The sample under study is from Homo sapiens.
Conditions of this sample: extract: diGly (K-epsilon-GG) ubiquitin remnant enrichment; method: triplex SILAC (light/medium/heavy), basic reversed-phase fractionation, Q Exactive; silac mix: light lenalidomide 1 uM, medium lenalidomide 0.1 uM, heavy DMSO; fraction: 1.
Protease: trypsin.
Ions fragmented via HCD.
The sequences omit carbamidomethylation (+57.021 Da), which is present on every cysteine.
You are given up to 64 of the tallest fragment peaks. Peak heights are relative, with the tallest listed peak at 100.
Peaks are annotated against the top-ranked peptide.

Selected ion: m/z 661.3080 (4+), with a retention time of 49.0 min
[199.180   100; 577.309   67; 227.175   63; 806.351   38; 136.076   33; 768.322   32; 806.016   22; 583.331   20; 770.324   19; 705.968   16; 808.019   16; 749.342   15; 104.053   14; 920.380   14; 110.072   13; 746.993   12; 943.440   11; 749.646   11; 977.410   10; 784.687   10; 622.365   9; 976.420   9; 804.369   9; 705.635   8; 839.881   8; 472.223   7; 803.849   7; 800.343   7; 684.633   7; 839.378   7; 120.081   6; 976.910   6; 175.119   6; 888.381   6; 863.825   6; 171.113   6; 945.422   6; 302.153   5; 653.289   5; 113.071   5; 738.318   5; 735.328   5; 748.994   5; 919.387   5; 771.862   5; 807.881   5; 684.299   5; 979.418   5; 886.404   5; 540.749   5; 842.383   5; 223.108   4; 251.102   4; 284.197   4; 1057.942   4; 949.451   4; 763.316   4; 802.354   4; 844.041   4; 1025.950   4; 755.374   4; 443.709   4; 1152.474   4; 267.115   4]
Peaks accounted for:
175.119 → y(1) +R
577.309 → y(5)
886.404 → y(8) +HGD
443.709 → y(8)++
943.440 → y(9) +G
472.223 → y(9)++
540.749 → y(10)++ +H
735.328 → y(13)++ +EM(+15.99)L
803.849 → y(14)++ +H
839.378 → y(15)++ +A
919.387 → y(16)++ +C
976.420 → y(17)++ +N
1057.942 → y(18)++ +Y
705.635 → y(18)+++
768.322 → y(20)+++ +GM
806.016 → y(21)+++ +I
227.175 → b(2) +IL
771.862 → y(14)-CH4SO++
1025.950 → y(18)-CH4SO++
199.180 → a(2)
171.113 → int(IG)
284.197 → int(LIG)
302.153 → int(IGM)
104.053 → immonium M
110.072 → immonium H
120.081 → immonium F
136.076 → immonium Y
705.968 → y(18)+++ M+1
806.351 → y(21)+++ M+1
839.881 → y(15)++ M+1
Hits:
- ILIGMYNCAHEM(+15.99)LHGHGDPSFAR	0.99
Modified residues: oxidation on M12
Error: +1.5 ppm
Intensity explained: 67%
From protein: Nck-associated protein 1-like (NCKAP1L, P55160)
Neutral mass: 2641.203 Da
Order taken from the database: G4-M5, E11-L13, H16-D18, P19-A22